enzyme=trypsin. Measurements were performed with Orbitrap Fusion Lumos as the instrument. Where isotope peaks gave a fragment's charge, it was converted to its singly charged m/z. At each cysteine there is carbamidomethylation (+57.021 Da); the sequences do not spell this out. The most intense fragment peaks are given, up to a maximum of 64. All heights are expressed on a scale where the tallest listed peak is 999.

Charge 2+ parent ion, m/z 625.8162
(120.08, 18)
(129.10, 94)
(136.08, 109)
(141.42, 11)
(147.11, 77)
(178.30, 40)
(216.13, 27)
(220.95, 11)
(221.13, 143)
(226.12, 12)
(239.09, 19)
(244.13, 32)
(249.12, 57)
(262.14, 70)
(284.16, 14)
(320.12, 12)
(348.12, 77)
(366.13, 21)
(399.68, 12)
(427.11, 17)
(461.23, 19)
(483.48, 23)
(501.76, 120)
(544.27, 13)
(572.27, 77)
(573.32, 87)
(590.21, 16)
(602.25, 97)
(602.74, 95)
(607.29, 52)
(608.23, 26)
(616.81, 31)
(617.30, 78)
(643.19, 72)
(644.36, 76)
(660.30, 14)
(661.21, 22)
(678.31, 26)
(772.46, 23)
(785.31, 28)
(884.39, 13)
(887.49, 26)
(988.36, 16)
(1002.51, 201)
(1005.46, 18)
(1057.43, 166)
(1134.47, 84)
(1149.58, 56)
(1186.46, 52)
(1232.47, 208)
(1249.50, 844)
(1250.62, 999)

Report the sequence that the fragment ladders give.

Neutral mass 1249.618 Da (precursor m/z 625.8162, 2+).

y series (read from the C-terminus; start 19.018, water plus a proton):
y1 147.11: +128.09 = K
y ion 573.32: +426.21 = unidentified residues
y ion 644.36: +71.04 = A
y ion 772.46: +128.10 = K
y ion 887.49: +115.03 = D
y ion 1002.51: +115.02 = D
y ion 1149.58: +147.07 = F
Last y ion to MH+: 101.05 = T

b-ion ladder, read starting at the N-terminus, from a single proton (1.007):
b2 249.12: +248.11 = a gap (could be F + T, in either order)
b ion 678.31: +429.19 = unidentified residues
b ion 1005.46: +327.15 = unidentified residues
Step from the last b ion to MH+ less water: 227.15 = a gap (could be A + R, or K + V, in either order)

From b 1005.46, y 147.11 and the neutral mass: 99.06 = V

These steps get as far as TFDDKA[327.15]VK, leaving the gaps open.

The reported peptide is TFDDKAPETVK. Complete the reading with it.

The gap of 327.15 is PET, calculated 327.143.
Peptide mass: 1249.619 Da (calculated).

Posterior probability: 99%
Ions assigned: [(120.08, "imm F"), (129.10, "y1-H2O"), (147.11, "y1"), (221.13, "a2"), (249.12, "b2"), (501.76, "y9²⁺"), (573.32, "y5"), (616.81, "prec-H2O²⁺"), (617.30, "prec-NH3²⁺"), (644.36, "y6"), (660.30, "b6-H2O"), (678.31, "b6"), (772.46, "y7"), (887.49, "y8"), (1002.51, "y9"), (1005.46, "b9"), (1149.58, "y10"), (1250.62, "prec")]